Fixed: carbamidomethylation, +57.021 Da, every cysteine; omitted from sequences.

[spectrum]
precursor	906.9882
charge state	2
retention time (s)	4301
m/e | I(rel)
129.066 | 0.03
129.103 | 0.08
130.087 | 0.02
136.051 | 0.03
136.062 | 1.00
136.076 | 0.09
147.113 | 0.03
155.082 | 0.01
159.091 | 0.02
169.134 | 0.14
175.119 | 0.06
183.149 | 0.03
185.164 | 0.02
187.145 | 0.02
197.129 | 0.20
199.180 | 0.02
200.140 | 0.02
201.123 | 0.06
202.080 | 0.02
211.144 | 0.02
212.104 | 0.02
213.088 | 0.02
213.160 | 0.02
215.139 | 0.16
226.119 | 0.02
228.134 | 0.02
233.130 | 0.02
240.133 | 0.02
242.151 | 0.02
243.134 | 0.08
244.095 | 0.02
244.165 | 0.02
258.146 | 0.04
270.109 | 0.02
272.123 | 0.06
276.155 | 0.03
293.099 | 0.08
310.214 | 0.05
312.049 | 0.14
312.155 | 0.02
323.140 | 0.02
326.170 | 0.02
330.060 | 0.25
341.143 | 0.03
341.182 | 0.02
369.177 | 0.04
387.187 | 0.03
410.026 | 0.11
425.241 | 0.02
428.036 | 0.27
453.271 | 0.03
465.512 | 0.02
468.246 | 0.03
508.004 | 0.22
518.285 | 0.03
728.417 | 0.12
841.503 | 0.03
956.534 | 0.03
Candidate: VGDPVIEFDLPLLEEK (prob. 0.90)
Modifications: none | Elemental formula: C84H133N17O27 | Intensity explained: 14% | Bonds covered: 9 of 15 | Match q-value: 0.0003 | Measured neutral mass: 1811.962 Da
Peak identities:
ion	m/z
y1	147.113
y2	276.155
y4	518.285
y6	728.417
y7	841.503
y8	956.534
b3	272.123
b4	369.177
b5	468.246
y1-NH3	130.087
y2-H2O	258.146
y3-H2O	387.187
a2	129.103
a4	341.182

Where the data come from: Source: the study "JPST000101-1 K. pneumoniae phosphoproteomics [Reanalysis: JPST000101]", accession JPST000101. The biological source of the sample is Klebsiella pneumoniae. Sample conditions: extract: phosphopeptide enrichment. Protease for the digest: trypsin. The instrument used was TripleTOF 5600.